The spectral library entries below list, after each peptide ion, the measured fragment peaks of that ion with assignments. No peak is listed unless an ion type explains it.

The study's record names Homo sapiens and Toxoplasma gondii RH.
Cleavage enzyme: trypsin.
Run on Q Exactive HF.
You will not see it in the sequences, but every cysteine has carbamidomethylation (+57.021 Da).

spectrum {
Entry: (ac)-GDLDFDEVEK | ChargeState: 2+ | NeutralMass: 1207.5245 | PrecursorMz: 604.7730
881.388 [999] <y7>
766.359 [656] <y6>
619.293 [200] <y5>
507.175 [250] <int. DFDE>
504.268 [127] <y4>
443.178 [114] <b4>
425.168 [104] <b4-H2O>
392.148 [119] <int. FDE>
378.132 [136] <int. DFD>
375.226 [148] <y3>
344.143 [119] <int. DLD>
328.151 [101] <b3>
276.156 [158] <y2>
258.145 [161] <y2-H2O>
147.113 [110] <y1>
129.103 [170] <y1-H2O>
120.081 [109] <imm(F)>
}
Probability correct: 99%

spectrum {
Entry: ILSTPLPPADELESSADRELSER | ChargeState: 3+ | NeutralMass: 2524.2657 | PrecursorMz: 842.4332
1391.685 [46] <y12>
1150.058 [421] <y21 2+>
1106.541 [74] <y20 2+>
1056.019 [999] <y19 2+>
1047.505 [36] <y19-NH3 2+>
1007.493 [98] <y18 2+>
950.949 [957] <y17 2+>
942.440 [209] <y17-NH3 2+>
902.422 [200] <y16 2+>
853.899 [24] <y15 2+>
818.379 [14] <y14 2+>
789.428 [54] <y6>
760.865 [130] <y13 2+>
752.350 [18] <y13-NH3 2+>
296.198 [12] <b3-H2O>
227.176 [14] <b2>
199.181 [20] <a2>
}
Probability correct: 99%

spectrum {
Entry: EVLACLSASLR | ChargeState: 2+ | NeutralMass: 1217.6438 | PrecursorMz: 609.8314
877.460 [999] <y8>
806.416 [897] <y7>
533.306 [290] <y5>
324.194 [59] <b3-H2O>
229.119 [73] <b2>
201.124 [124] <a2>
175.119 [111] <y1>
}
Probability correct: 99%